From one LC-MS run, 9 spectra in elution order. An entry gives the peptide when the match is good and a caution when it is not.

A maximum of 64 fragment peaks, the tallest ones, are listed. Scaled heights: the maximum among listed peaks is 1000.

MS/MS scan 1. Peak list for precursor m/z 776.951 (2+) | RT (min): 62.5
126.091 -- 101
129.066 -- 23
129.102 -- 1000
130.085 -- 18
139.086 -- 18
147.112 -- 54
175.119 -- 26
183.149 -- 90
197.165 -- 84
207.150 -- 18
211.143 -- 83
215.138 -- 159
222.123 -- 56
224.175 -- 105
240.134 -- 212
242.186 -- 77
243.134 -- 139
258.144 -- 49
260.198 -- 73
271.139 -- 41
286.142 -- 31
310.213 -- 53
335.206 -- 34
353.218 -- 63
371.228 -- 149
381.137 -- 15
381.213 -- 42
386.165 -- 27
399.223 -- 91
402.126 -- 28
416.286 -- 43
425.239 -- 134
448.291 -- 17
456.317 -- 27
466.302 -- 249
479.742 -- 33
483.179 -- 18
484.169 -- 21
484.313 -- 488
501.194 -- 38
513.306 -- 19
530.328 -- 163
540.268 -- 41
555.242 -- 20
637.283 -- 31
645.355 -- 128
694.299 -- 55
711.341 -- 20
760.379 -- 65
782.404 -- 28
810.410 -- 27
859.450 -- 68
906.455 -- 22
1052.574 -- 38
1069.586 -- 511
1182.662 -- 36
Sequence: IEKLPLVDDNGVLK
How sure: 0.99
Theoretical neutral mass: 1551.8872 Da
Intensity explained: 81%
Backbone bonds with an ion: 10 of 13
Precursor neutral mass: 1551.887 Da
Annotated peaks: 129.10 y1-H2O, 130.09 y1-NH3, 147.11 y1, 183.15 LP-CO internal, 211.14 LP internal, 215.14 a2, 240.13 EK-H2O internal, 242.19 y2-H2O, 243.13 b2, 258.14 EK internal, 260.20 y2, 271.14 NGV internal, 310.21 PLV internal, 353.22 b3-H2O, 371.23 b3, 386.17 DNGV internal, 402.13 DDNG internal, 416.29 y4, 425.24 PLVD internal, 456.32 a4, 466.30 b4-H2O, 484.31 b4, 513.31 y5-NH3, 530.33 y5, 540.27 PLVDD internal, 645.36 y6, 760.38 y7, 859.45 y8, 1069.59 y10, 1182.66 y11

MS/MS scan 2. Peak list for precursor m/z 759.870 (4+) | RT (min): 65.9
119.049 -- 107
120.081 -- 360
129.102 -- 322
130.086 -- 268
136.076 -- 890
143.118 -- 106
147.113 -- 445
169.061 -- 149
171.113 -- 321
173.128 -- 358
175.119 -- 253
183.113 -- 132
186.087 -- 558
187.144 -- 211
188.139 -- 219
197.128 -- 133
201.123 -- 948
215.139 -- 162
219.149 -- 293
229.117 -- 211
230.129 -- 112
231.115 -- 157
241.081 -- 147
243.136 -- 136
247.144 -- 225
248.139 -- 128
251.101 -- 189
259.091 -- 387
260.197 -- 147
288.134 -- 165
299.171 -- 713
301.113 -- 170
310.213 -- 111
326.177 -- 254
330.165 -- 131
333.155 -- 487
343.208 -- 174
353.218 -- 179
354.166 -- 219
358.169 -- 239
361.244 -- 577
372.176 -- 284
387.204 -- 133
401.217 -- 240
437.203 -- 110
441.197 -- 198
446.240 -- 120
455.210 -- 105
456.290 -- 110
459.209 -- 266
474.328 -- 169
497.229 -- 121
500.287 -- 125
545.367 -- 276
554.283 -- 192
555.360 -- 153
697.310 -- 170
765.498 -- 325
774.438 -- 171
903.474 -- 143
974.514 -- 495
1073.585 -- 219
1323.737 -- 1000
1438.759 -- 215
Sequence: DINKDTIDYQDNYDGSEREPIVLPAR
How sure: 0.90
Theoretical neutral mass: 3035.4472 Da
Intensity explained: 30%
Backbone bonds with an ion: 8 of 25
Precursor neutral mass: 3035.451 Da
Annotated peaks: 136.08 imm Y, 175.12 y1, 201.12 a2, 229.12 b2, 310.21 PIV internal, 326.18 y3-NH3, 330.17 DTI internal, 343.21 y3, 358.17 NKD internal, 456.29 y4, 555.36 y5, 765.50 y7, 1323.74 y12, 1438.76 y13
Probable second peptide in the scan: IGQFVAENDAITIK, charge 2, m/z 759.91; its peaks: 147.11 y1, 171.11 b2, 260.20 y2, 299.17 b3, 361.24 y3, 446.24 b4, 474.33 y4, 545.37 y5, 774.44 y7, 903.47 y8, 974.51 y9, 1073.59 y10

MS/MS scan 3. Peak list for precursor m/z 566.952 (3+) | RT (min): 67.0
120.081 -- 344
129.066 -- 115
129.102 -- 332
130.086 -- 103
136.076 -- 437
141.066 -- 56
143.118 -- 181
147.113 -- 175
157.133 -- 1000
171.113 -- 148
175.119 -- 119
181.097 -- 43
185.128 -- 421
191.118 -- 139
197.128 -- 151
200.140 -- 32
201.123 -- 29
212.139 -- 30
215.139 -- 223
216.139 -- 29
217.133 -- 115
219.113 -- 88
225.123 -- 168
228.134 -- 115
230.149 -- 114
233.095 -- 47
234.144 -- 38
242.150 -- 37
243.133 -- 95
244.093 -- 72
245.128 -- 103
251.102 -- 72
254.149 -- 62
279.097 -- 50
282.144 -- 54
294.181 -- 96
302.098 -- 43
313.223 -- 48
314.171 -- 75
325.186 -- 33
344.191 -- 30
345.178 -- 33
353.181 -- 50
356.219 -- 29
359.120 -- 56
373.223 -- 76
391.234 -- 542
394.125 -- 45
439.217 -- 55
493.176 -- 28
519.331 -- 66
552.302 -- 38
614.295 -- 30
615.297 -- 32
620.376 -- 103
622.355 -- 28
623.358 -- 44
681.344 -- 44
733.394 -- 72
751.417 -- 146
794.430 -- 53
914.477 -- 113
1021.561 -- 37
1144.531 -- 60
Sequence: ALELGADDYMTKPFK
How sure: 0.99
Theoretical neutral mass: 1697.8335 Da
Intensity explained: 78%
Backbone bonds with an ion: 10 of 14
Precursor neutral mass: 1697.834 Da
Annotated peaks: 120.08 imm F, 129.07 GA internal, 129.10 y1-H2O, 130.09 y1-NH3, 136.08 imm Y, 143.12 LG-CO internal, 147.11 y1, 157.13 a2, 171.11 LG internal, 185.13 b2, 212.14 TK-H2O internal, 215.14 LE-CO internal, 217.13 PF-CO internal, 225.12 LE-H2O internal, 230.15 TK internal, 233.10 MT internal, 242.15 LGA internal, 243.13 LE internal, 244.09 GAD internal, 245.13 PF internal, 251.10 DY-CO internal, 279.10 DY internal, 294.18 y2, 302.10 ADD internal, 314.17 b3, 356.22 LEL internal, 359.12 GADD internal, 373.22 y3-H2O, 391.23 y3, 394.13 DDY internal, 519.33 y4, 620.38 y5, 751.42 y6, 914.48 y7, 1144.53 y9

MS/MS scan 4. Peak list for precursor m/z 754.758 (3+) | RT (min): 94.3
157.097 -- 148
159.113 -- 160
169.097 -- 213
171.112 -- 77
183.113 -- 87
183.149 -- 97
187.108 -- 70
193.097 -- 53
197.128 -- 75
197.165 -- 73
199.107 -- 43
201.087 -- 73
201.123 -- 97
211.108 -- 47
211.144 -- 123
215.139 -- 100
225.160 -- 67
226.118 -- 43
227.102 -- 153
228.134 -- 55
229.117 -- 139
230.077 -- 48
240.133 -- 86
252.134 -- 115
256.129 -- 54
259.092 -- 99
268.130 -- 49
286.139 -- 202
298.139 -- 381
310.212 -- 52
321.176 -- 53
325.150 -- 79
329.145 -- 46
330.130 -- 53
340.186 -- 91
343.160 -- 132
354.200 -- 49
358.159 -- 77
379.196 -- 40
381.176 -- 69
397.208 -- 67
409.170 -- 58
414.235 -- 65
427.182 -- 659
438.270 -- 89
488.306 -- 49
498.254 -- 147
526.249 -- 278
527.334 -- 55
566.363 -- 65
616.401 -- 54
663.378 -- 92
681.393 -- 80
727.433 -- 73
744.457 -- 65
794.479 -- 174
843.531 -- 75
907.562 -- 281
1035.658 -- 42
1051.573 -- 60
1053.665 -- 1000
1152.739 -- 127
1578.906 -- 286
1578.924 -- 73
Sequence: GDLGVEIPAEEVPLVQKDLIK
How sure: 0.90
Theoretical neutral mass: 2261.2519 Da
Intensity explained: 53%
Backbone bonds with an ion: 9 of 20
Precursor neutral mass: 2261.252 Da
Annotated peaks: 268.13 b3-H2O, 286.14 b3, 298.14 PAE internal, 310.21 VPL internal, 325.15 b4-H2O, 330.13 AEE internal, 340.19 EIP internal, 343.16 b4, 358.16 EEV internal, 427.18 PAEE internal, 438.27 PLVQ internal, 488.31 y4, 526.25 PAEEV internal, 527.33 y9^2, 566.36 PLVQK internal, 616.40 y5, 681.39 PLVQKD internal, 727.43 y6-NH3, 744.46 y6, 843.53 y7, 1035.66 y9-H2O, 1053.67 y9, 1152.74 y10, 1578.91 y14

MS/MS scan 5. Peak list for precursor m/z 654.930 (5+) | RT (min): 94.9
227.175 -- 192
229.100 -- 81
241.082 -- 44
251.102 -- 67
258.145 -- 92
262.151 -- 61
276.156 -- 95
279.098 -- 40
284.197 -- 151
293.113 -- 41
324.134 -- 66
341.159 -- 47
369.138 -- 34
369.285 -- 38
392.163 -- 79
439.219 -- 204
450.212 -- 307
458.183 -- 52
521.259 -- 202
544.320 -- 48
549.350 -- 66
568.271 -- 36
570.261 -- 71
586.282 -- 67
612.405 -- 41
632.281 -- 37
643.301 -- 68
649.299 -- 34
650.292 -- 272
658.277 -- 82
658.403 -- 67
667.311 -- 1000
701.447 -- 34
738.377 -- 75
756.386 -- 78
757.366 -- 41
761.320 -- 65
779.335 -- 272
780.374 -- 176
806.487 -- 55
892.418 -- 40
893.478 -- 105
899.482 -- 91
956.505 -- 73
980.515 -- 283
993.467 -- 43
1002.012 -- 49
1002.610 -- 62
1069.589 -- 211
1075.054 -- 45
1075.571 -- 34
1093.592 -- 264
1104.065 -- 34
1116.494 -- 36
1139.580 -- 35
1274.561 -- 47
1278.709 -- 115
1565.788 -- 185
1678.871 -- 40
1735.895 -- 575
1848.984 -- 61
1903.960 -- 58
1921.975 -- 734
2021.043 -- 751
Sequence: KLGIHVASPVFDGAREEDVWATIEEAGMSR
How sure: 0.90
Theoretical neutral mass: 3269.6139 Da
Intensity explained: 36%
Backbone bonds with an ion: 12 of 29
Precursor neutral mass: 3269.614 Da
Annotated peaks: 258.15 VAS internal, 262.15 y2, 450.21 y4, 549.35 b5, 632.28 y6-H2O, 650.29 y6, 701.45 b7-H2O, 761.32 y7-H2O, 779.34 y7, 806.49 b8, 892.42 y8, 993.47 y9, 1002.01 b19-H2O^2, 1002.61 b10, 1104.07 b20^2, 1139.58 b21^2, 1903.96 b18-H2O, 1921.98 b18, 2021.04 b19
Probable second peptide in the scan: IIGIGDDGKLSLLPMYEK, charge 3, m/z 654.69; its peaks: 227.18 b2, 276.16 y2, 284.20 b3, 439.22 y3, 570.26 y4, 667.31 y5, 893.48 y7, 980.52 y8, 1069.59 b11, 1093.59 y9, 1278.71 y11, 1565.79 y14, 1678.87 y15, 1735.90 y16, 1848.98 y17

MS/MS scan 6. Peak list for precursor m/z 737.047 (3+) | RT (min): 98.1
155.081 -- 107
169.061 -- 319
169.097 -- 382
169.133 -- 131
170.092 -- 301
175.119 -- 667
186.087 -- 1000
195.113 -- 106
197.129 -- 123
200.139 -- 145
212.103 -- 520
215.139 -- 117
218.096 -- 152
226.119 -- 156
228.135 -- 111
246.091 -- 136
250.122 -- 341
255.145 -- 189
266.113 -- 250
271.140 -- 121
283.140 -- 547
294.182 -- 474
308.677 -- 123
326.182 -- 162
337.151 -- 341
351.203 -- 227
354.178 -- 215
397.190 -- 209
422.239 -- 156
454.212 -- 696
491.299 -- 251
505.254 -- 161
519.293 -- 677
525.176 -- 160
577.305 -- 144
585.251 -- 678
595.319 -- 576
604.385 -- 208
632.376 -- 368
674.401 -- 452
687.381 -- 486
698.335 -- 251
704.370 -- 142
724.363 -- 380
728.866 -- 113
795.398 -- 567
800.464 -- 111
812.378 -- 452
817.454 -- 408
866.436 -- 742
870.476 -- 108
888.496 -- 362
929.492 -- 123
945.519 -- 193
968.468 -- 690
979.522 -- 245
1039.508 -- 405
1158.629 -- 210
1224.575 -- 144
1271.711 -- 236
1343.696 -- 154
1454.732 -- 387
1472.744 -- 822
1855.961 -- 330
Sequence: ANPAPPVGPALGQAGVNIMGFCK
How sure: 0.99
Theoretical neutral mass: 2208.1184 Da
Intensity explained: 46%
Backbone bonds with an ion: 13 of 22
Precursor neutral mass: 2208.119 Da
Annotated peaks: 169.06 b2-NH3, 186.09 b2, 226.12 GPA internal, 228.14 AGV internal, 250.12 y2, 255.15 a3, 266.11 b3-NH3, 271.14 GVN internal, 283.14 b3, 294.18 PPV internal, 326.18 a4, 337.15 b4-NH3, 351.20 PPVG internal, 354.18 b4, 397.19 y3, 422.24 PVGPA internal, 454.21 y4, 519.29 PAPPVG internal, 585.25 y5, 698.34 y6, 704.37 b8, 812.38 y7, 968.47 y9, 1039.51 y10, 1224.58 y12, 1855.96 y19

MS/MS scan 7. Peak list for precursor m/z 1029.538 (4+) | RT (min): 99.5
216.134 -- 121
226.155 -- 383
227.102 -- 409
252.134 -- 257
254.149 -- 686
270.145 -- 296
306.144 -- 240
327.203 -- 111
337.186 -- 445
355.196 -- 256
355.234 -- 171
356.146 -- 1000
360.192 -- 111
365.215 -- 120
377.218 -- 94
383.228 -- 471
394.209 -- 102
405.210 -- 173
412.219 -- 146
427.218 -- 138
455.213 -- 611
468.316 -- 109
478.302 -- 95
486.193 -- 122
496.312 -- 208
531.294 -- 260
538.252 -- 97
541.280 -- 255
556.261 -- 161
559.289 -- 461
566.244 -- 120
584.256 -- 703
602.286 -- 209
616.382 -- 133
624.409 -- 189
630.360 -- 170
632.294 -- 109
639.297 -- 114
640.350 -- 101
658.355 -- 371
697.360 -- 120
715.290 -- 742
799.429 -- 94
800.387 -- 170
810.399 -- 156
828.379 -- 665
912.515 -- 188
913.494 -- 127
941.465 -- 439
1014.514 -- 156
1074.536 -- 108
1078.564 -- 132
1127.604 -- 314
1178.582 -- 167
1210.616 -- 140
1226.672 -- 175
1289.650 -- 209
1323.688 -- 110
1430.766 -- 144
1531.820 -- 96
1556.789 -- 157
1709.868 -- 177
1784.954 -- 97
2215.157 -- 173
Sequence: NVLGLEGAHSAEIAPGTNYPIIDLLPEQKDVEDLGGTLR
How sure: 0.60
Competing matches: something unlisted (prob. 0.40)
Precursor neutral mass: 4114.123 Da
Annotated peaks: 327.20 b3, 616.38 y6, 1074.54 y10, 1178.58 b12, 1556.79 y14

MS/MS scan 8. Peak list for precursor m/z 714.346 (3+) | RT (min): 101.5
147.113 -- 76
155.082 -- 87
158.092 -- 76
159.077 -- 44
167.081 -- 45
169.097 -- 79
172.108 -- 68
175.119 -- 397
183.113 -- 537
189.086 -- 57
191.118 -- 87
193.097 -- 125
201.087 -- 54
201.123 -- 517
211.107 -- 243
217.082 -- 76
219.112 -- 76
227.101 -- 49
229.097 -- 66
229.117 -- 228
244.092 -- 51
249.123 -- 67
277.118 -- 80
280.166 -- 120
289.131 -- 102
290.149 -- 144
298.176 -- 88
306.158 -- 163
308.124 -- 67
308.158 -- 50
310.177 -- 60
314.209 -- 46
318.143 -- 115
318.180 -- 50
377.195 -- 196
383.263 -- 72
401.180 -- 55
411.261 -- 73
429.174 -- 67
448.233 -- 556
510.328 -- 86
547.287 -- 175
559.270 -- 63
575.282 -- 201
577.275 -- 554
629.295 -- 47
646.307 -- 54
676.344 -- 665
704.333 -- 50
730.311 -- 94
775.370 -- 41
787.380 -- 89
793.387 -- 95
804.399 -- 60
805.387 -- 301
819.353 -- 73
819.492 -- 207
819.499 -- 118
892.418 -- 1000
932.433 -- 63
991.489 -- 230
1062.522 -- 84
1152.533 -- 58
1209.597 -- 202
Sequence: EVEPGYSGIFAVSEVEAAMR
How sure: 0.99
Theoretical neutral mass: 2140.0147 Da
Intensity explained: 68%
Backbone bonds with an ion: 13 of 19
Precursor neutral mass: 2140.016 Da
Annotated peaks: 155.08 PG internal, 158.09 y1-NH3, 175.12 y1, 189.09 SE-CO internal, 191.12 FA-CO internal, 201.09 EA internal, 201.12 a2, 211.11 b2-H2O, 217.08 SE internal, 219.11 FA internal, 227.10 EP internal, 229.12 b2, 289.13 y2-NH3, 306.16 y2, 308.12 GYS internal, 318.14 PGY internal, 318.18 GIF internal, 377.20 y3, 448.23 y4, 559.27 y5-H2O, 575.28 PGYSGI internal, 577.28 y5, 676.34 y6, 787.38 y7-H2O, 805.39 y7, 819.35 b8, 892.42 y8, 932.43 b9, 991.49 y9, 1062.52 y10, 1209.60 y11

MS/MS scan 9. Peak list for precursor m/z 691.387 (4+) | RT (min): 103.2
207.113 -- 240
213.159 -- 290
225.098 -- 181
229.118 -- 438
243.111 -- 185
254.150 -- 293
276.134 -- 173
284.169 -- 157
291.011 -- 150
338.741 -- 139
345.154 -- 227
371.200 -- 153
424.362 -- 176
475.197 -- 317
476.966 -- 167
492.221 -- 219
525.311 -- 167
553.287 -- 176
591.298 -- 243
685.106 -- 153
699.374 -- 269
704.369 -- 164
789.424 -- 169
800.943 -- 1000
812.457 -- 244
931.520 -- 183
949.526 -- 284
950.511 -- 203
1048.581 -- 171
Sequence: LVSFGAFVEVLPGVEGLVHISQISHK
How sure: 0.90
Theoretical neutral mass: 2761.5167 Da
Intensity explained: 61%
Backbone bonds with an ion: 9 of 25
Precursor neutral mass: 2761.519 Da
Annotated peaks: 213.16 b2, 225.10 SH internal, 229.12 VE internal, 254.15 PGV internal, 276.13 FGA internal, 284.17 y2, 371.20 y3, 699.37 y6, 704.37 b7-H2O, 800.94 y15^2, 812.46 y7, 931.52 y8-H2O, 949.53 y8, 950.51 b9, 1048.58 y9

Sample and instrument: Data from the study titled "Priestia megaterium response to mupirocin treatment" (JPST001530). Source species: Priestia megaterium NBRC 15308 = ATCC 14581. Peptides were generated by digestion with trypsin. Run on Q Exactive.